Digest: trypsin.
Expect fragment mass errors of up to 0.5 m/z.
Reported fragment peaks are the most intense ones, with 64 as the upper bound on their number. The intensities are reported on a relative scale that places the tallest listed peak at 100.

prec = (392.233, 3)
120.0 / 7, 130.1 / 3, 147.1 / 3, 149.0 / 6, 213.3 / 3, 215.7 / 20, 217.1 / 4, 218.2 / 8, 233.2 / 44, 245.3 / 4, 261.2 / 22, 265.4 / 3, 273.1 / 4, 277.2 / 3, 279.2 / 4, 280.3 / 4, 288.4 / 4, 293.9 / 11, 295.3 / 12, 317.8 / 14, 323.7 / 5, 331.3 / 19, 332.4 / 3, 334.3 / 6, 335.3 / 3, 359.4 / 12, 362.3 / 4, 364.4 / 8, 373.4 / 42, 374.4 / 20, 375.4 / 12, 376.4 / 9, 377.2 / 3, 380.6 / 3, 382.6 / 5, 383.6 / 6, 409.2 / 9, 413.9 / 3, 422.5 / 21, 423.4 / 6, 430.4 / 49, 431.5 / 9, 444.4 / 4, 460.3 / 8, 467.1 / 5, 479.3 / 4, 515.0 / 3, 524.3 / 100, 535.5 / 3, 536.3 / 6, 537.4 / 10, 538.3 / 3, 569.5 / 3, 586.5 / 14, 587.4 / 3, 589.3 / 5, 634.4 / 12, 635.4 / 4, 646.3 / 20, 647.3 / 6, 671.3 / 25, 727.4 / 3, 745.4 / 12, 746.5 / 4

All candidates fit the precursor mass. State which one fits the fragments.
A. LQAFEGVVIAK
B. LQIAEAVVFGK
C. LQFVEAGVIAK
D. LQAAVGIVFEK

(A)
b and y ions that find a matching peak: 13 for A, 3 for B, 8 for C and 7 for D.

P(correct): 99%
Peak assignments: [(430.4, "y4"), (373.4, "b7++"), (646.3, "b6"), (215.7, "y4++"), (331.3, "y3"), (586.5, "y6"), (295.3, "b5++"), (745.4, "b7"), (293.9, "y6++"), (431.5, "y4 iso1"), (218.2, "y2"), (460.3, "b4"), (120.0, "immonium F"), (647.3, "b6 iso1"), (323.7, "b6++"), (589.3, "b5"), (746.5, "b7 iso1"), (479.3, "b9++"), (727.4, "b7-H2O"), (147.1, "y1"), (265.4, "y5++"), (587.4, "y6 iso1")]